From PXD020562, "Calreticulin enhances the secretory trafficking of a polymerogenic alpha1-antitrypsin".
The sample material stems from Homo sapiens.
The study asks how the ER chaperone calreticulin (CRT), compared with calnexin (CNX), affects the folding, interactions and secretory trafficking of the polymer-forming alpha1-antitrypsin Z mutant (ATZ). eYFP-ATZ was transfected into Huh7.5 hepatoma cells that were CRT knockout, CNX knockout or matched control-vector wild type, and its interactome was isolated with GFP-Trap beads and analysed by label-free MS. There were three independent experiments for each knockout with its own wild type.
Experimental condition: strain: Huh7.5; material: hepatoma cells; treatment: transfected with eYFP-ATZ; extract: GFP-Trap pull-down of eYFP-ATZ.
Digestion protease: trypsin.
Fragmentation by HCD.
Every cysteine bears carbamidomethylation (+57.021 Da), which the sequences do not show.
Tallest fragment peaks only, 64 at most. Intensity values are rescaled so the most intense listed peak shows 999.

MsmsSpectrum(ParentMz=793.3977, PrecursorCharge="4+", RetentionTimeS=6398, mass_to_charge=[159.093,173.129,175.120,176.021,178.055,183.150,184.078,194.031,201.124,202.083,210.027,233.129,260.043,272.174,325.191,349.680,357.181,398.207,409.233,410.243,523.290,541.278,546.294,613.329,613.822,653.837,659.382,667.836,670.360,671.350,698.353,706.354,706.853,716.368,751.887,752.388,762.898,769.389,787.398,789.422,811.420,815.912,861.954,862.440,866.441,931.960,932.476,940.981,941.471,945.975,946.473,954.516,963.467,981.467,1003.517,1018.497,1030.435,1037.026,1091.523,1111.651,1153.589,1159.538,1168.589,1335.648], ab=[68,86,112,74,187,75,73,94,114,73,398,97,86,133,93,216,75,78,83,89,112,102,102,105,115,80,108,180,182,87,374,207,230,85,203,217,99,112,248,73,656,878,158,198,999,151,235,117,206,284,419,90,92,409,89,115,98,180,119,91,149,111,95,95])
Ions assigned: 159.093 W immonium | 173.129 internal-LS-CO | 175.120 y1 | 201.124 internal-LS | 349.680 y6 2+ | 546.294 b8 2+ | 667.836 b11 2+ | 698.353 y6 | 716.368 b12 2+ | 751.887 b13 2+ | 752.388 b13 2+ isotope | 769.389 y7 | 787.398 b14 2+ | 815.912 b15 2+ | 866.441 y8 | 945.975 b17 2+ | 946.473 b17 2+ isotope | 954.516 b7 | 963.467 y9-H2O | 981.467 y9 | 1037.026 b19-H2O 2+
Potential peptides:
  RLEWLQQHGGEPAAGPYLSVDPAPPAEER: 0.90
Molecular formula: C141H212N40O44; Mass error: +1.1 ppm; Bond coverage: 13 of 28; Species: Homo sapiens; Precursor neutral mass: 3169.562 Da; Order taken from the database: R1-Q7, G9-E11, P16-Y17, L18-V20, P24-E28